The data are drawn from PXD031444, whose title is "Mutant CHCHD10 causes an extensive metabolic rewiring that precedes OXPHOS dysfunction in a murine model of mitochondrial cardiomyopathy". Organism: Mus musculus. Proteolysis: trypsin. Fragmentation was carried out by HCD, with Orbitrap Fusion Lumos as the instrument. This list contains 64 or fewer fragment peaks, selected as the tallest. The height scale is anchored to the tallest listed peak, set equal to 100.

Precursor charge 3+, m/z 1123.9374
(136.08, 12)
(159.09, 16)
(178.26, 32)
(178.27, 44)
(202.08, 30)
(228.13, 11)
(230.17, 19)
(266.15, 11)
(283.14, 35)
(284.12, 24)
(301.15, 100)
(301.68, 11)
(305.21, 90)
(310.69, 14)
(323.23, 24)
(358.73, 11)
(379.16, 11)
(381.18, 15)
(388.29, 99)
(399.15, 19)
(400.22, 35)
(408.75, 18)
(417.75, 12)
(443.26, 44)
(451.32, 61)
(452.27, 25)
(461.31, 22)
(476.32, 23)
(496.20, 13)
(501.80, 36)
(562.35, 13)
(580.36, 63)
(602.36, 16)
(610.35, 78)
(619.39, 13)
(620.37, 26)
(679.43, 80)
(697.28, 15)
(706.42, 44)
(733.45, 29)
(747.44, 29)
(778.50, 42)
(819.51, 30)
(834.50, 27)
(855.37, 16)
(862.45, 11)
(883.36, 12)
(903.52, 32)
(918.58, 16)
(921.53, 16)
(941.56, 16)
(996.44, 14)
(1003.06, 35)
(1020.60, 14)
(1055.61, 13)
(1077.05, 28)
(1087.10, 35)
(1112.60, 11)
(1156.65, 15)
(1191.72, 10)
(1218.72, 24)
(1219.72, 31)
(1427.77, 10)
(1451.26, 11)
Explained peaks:
136.08  Y immonium
159.09  W immonium
202.08  b2
266.15  PPA internal
283.14  b3-H2O
284.12  b3-NH3
301.15  b3
305.21  tag ion
379.16  TNY internal
381.18  PPAD internal
399.15  PADD internal
400.22  b4
451.32  y1
496.20  PPADD internal
562.35  y2-H2O
580.36  y2
679.43  y3
706.42  SWK(+304.21) internal
778.50  y4
819.51  ISWK(+304.21) internal
941.56  y5
1055.61  y6
1156.65  y7
1218.72  b8
1219.72  b8 isotope
Candidate sequences:
#1 NSVVISWK(+304.21)PPADDGGSWITNYVVEK(+304.21) [strong]
Mods: a TMTpro tag on K8 and a TMTpro tag on K25
Theoretical neutral mass: 3368.7902 Da
Intensity explained: 47%
Source protein: Titin (Ttn, A2ASS6)
Protein's organism: Mus musculus
Order taken from the database: N1-S2, I5-K8, P9-I18